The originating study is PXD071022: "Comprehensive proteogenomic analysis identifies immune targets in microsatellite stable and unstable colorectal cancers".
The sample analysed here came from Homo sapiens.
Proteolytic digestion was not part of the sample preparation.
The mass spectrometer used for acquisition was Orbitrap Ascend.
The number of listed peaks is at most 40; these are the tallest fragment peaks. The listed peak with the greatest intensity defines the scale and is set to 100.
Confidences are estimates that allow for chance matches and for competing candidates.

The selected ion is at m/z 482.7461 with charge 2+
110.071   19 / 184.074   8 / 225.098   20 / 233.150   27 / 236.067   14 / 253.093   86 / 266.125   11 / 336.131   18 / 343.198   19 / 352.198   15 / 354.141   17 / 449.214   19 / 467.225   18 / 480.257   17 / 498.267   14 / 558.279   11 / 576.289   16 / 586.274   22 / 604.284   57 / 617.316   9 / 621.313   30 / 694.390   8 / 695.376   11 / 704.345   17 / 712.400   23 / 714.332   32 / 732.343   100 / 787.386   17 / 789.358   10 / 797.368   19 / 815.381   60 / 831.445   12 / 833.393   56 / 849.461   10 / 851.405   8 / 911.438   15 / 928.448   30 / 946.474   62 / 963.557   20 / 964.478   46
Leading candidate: DHTIHQTL - very strong, 99%
Modifications: none
Formula: C41H65N13O14
Precursor mass error: +0.3 ppm
Intensity explained: 71%
Fragment annotation: b6 732.343; b2 253.093; b7-H2O 815.381; b5 604.284; b7 833.393; b6-H2O 714.332; y2 233.150; y6 712.400; b5-H2O 586.274; a2 225.098; immonium H 110.071; y3-H2O 343.198; b4-H2O 449.214; b4 467.225; b3-H2O 336.131; a6 704.345; b3 354.141; y4-H2O 480.257; a5 576.289; HTI internal 352.198; y4 498.267; y7-H2O 831.445; HQ internal 266.125; y6-NH3 695.376; y7 849.461; y6-H2O 694.390